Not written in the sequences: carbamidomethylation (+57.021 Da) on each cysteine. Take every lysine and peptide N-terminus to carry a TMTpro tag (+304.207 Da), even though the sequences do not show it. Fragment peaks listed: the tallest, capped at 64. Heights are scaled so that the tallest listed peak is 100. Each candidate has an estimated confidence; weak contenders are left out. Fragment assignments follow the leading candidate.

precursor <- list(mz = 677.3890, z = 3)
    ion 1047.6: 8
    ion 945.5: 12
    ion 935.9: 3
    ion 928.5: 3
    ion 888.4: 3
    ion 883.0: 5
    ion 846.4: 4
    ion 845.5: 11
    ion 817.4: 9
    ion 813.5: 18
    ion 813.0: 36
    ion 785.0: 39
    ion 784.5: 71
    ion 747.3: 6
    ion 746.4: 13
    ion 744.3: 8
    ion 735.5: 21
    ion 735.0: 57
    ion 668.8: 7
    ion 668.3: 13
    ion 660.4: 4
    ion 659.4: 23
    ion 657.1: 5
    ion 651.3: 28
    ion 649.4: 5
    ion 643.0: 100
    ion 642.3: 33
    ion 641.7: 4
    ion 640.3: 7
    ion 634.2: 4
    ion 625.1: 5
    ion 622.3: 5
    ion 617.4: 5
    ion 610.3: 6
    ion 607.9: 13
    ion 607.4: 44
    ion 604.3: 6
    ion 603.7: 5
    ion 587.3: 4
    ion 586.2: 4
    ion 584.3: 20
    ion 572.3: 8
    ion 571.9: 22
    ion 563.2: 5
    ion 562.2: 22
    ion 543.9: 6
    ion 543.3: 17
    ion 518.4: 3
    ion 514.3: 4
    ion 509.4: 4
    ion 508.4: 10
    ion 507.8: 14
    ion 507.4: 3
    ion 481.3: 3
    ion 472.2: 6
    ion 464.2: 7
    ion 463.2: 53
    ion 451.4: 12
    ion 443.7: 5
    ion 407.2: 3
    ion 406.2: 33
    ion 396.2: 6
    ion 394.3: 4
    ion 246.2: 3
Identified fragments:
ion	m/z
y2+	246.2
y3+	406.2
y4+	463.2
y5+	562.2
y7+	746.4
y8+	817.4
y9+	888.4
y10+	945.5
y14++	622.3
b9++	507.8
b10++	543.3
b11++	571.9
b12++	607.4
b13++	643.0
b15++	735.0
b16++	784.5
b17++	813.0
a3+	518.4
y3+ isotope	407.2
y4+ isotope	464.2
y5+ isotope	563.2
y7+ isotope	747.3
Candidate: AVAGALVGAAGAAALVGCAR
Probability correct: 99%
Formula: C81[13C]7H153N25[15N]2O25S; Calculated monoisotopic mass: 2029.1427 Da; Bonds covered: 10 of 19; Protein: Putative ABC transporter integral membrane protein (KY5_0390, A0A291Q1M7); Species: Streptomyces formicae

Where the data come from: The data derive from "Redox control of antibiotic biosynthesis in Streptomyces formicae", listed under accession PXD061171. Sampled organism(s): Streptomyces formicae. Experimental condition: material: whole-cell biomass; medium: SFM agar; time: 5 days growth. Enzyme: trypsin. Which instrument and fragmentation? Orbitrap Eclipse and CID. Fragment tolerance: 0.5 m/z.